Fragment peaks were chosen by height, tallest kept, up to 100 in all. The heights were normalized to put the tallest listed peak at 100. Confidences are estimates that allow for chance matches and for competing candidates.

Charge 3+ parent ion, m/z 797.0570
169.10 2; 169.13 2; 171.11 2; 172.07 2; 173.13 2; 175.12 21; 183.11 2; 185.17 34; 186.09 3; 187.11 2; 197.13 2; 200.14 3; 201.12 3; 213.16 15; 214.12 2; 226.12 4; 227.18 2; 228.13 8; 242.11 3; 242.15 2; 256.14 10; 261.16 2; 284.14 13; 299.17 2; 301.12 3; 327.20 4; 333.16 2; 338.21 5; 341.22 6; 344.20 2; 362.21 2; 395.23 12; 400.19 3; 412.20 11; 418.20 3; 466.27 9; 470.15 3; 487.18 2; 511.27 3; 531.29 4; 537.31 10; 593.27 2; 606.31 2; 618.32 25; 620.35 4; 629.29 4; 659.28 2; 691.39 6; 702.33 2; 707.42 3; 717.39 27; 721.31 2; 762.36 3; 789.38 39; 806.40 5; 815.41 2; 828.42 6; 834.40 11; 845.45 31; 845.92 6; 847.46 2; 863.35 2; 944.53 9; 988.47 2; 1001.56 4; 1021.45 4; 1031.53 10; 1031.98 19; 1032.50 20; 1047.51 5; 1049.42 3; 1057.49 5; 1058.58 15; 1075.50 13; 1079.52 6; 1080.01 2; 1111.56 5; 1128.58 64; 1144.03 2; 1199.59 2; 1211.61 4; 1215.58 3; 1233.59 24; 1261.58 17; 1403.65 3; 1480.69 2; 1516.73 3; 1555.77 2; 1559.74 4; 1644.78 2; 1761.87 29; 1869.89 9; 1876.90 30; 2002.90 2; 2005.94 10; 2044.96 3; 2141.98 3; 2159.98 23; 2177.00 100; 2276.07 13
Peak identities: 2177.00 y19, 1128.58 y9, 185.17 a2, 845.45 y7, 1876.90 y16, 717.39 y6, 618.32 y5, 1233.59 a12, 2159.98 y19-NH3, 175.12 y1, 1031.98 y18++, 1261.58 b12, 213.16 b2, 284.14 internal WP, 2276.07 y20, 1075.50 b11, 834.40 b8, 412.20 internal PWQ, 1031.53 y8, 256.14 internal WP-CO, 2005.94 y17, 228.13 internal QV, 828.42 y7-NH3, 806.40 a8, 1047.51 a11, 1057.49 b11-H2O, 1111.56 y9-NH3, 327.20 b3, 531.29 y4, 200.14 internal QV-CO, 418.20 y3, 242.11 internal PGS, 201.12 internal SL, 301.12 internal NGE, 511.27 internal PWQV, 400.19 y3-H2O, 2044.96 y18-H2O, 721.31 b7, 214.12 internal VN, 1555.77 y13, 242.15 internal LQ, 172.07 internal NG, 988.47 b10, 169.10 internal VS-H2O, 187.11 internal VS, 1080.01 y19-H2O++, 183.11 internal SL-H2O, 173.13 internal SL-CO
Candidate peptides:
1. IVNGEDAIPGSWPWQVSLQDR with a sodium ion in place of a proton (+21.982 Da) (unlocalised) | 90%
Taxon: Mus musculus

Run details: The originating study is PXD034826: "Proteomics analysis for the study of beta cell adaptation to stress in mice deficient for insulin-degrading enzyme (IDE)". The sample was taken from Mus musculus. Digested with trypsin. Instrument = timsTOF. Where isotope peaks gave a fragment's charge, it was converted to its singly charged m/z.